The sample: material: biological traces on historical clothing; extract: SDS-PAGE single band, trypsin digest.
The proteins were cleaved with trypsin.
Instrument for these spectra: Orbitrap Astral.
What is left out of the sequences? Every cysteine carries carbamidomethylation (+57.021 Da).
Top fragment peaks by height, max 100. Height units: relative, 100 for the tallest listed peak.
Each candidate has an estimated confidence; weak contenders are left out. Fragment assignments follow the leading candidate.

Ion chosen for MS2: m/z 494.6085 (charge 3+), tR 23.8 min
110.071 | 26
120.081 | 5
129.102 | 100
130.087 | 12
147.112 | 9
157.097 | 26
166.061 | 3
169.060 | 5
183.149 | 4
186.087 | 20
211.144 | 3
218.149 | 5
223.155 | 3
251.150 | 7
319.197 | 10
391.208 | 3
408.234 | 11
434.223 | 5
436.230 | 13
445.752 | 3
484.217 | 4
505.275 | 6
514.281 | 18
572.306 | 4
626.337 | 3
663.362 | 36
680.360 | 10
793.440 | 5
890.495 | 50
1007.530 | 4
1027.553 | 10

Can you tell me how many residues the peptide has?
The peptide is 14 residues long.

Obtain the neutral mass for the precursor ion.
It is 1480.804 Da, since (m/z − 1.00728) × 3 gives that value.

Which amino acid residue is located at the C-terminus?
Lysine (K).

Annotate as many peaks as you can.
y1 at 147.112; y2 at 218.149; y3 at 319.197; y4 at 434.223; y6 at 680.360; y7 at 793.440; y8 at 890.495; y8++ at 445.752; y9 at 1027.553; y9++ at 514.281; y12++ at 663.362; b2 at 157.097; y1-NH3 at 130.087; y9-H2O++ at 505.275; y11-NH3++ at 626.337; a2 at 129.102; int PI-CO at 183.149; int GQ at 186.087; int PI at 211.144; int IH-CO at 223.155; int IH at 251.150; int GQIH at 436.230; int PIFVD at 572.306; imm. H at 110.071; imm. F at 120.081

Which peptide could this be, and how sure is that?
GVGQIHPIFVDTAK, 0.95